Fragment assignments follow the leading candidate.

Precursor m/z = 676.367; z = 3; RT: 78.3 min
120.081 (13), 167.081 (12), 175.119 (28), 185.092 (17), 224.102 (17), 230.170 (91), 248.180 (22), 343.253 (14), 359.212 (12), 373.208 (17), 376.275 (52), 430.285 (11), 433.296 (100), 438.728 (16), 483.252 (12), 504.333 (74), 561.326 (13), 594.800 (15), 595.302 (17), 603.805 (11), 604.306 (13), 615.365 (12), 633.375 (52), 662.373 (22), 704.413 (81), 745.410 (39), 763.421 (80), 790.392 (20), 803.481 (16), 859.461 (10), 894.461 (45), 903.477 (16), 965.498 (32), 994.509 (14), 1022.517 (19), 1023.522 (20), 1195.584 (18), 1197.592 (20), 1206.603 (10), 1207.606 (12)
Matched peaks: 230.170: whole tag; 343.253: b1; 373.208: internal TTVA; 376.275: y1; 430.285: b2; 433.296: y2; 504.333: y3; 561.326: b3; 615.365: y4-H2O; 633.375: y4; 662.373: b4; 704.413: y5; 745.410: b5-H2O; 763.421: b5; 803.481: y6; 894.461: b6; 965.498: b7; 1022.517: b8; 1023.522: b8 13C; 1206.603: b10-H2O; 1207.606: b10-H2O 13C
Potential peptides:
1. [TMT6plex]-ISMTTMAGTTVAEAGK[TMT6plex] (confidence 0.99)
Monoisotopic mass: 2026.0844 Da; Intensity explained: 73%; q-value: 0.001; From protein: protein kinase C (Pkcdelta, Q9VYN1); Species: Drosophila melanogaster; Neutral mass: 2026.079 Da; Order not fixed by the main ion series: none

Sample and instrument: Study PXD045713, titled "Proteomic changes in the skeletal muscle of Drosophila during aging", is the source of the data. Sampled organism(s): Drosophila melanogaster. The sample: run type: fraction series; strain: w1118; material: thorax (skeletal muscle), male; mixed conditions: age 1 week and 8 weeks; fraction: 1. Protein cleavage by trypsin. Acquired on Orbitrap Fusion with HCD.